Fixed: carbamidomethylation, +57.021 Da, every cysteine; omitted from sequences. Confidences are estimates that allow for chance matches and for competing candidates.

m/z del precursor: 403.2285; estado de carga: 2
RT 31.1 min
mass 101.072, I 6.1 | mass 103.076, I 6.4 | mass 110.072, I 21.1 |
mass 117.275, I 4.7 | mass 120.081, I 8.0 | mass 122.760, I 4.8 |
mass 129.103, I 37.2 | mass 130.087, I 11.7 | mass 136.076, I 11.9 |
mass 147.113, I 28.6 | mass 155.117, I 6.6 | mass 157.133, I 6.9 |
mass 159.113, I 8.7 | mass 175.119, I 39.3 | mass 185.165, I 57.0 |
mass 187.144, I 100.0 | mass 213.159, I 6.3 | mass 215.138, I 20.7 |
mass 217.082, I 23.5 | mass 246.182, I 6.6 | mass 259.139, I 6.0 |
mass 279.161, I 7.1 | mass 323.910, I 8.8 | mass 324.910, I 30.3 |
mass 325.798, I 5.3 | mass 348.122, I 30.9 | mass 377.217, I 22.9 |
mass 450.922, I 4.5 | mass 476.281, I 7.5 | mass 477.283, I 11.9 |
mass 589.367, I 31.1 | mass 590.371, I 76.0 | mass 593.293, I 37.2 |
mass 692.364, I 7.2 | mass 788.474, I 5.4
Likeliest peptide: LVSEMVK
Probability: 98%
Competing matches: -
Molecular formula: C35H64N8O11S
Error: +1.1 ppm
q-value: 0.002
Species: Homo sapiens
Order not shown by the fragments: S3-E4
Assignments: 147.113 y1; 246.182 y2; 377.217 y3; 593.293 y5; 692.364 y6; 213.159 b2; 129.103 y1-H2O; 130.087 y1-NH3; 185.165 a2; 348.122 int SEM

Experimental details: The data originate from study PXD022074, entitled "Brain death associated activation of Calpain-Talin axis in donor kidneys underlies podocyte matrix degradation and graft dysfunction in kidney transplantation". The material is from Homo sapiens. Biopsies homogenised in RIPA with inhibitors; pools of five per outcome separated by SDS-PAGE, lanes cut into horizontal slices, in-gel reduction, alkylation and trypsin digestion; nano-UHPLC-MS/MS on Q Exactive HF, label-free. Conditions of this sample: run type: fraction series; material: kidney cortex biopsy, pooled; fraction: gel slice 07. The digesting enzyme was trypsin. Source instrument: Q Exactive HF.